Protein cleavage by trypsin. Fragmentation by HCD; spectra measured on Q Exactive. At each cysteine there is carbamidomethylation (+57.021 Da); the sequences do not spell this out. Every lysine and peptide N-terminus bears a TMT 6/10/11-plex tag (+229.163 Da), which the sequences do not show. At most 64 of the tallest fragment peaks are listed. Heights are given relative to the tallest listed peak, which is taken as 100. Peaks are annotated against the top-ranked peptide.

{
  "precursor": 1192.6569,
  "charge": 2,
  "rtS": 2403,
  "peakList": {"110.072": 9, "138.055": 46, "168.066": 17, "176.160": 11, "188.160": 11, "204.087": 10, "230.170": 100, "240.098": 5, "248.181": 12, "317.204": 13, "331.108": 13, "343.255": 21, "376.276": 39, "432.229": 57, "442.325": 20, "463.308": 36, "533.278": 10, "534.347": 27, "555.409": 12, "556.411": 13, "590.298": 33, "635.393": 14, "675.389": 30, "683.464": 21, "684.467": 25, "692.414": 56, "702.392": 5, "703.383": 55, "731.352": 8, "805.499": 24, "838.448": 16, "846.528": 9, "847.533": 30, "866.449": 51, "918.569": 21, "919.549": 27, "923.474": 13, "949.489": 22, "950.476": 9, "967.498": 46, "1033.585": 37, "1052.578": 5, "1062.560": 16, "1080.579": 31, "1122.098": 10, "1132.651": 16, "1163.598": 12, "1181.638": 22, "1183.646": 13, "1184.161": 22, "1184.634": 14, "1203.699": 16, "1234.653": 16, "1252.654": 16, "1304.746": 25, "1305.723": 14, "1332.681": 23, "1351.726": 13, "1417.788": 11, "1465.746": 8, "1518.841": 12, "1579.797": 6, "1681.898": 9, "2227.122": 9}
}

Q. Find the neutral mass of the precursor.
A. Subtract 1.00728 from the m/z and multiply the result by 2: 2383.299 Da.

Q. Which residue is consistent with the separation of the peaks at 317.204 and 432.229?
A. Observed 115.025, residue mass 115.027, matched to aspartate (D).

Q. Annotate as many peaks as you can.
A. 376.276 [y1] | 463.308 [y2] | 534.347 [y3] | 635.393 [y4] | 692.414 [y5] | 805.499 [y6] | 919.549 [y7] | 1033.585 [y8] | 1132.651 [y9] | 1203.699 [y10] | 1304.746 [y11] | 317.204 [b1] | 432.229 [b2] | 533.278 [b3] | 590.298 [b4] | 703.383 [b5] | 866.449 [b6] | 967.498 [b7] | 1080.579 [b8] | 1181.638 [b9] | 1252.654 [b10] | 1351.726 [b11] | 1579.797 [b13] | 675.389 [y5-NH3] | 949.489 [b7-H2O] | 1062.560 [b8-H2O] | 1163.598 [b9-H2O] | 1234.653 [b10-H2O] | 838.448 [a6] | 1052.578 [a8] | 1183.646 [prec-H2O 2+] | 1184.161 [prec-NH3 2+] | 230.170 [tag ion]

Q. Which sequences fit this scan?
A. SDTGLYTITAVNNLGTASK
Match confidence: 99%

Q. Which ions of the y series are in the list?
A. y1, y2, y3, y4, y5, y6, y7, y8, y9, y10 and y11.

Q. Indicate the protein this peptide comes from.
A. Titin (TTN, Q8WZ42), residues 17116 to 17134.

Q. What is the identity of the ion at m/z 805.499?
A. Peak at m/z 805.499, assigned y6: the last 6 residues (LGTASK), charge 1+.

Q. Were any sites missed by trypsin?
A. Zero missed sites.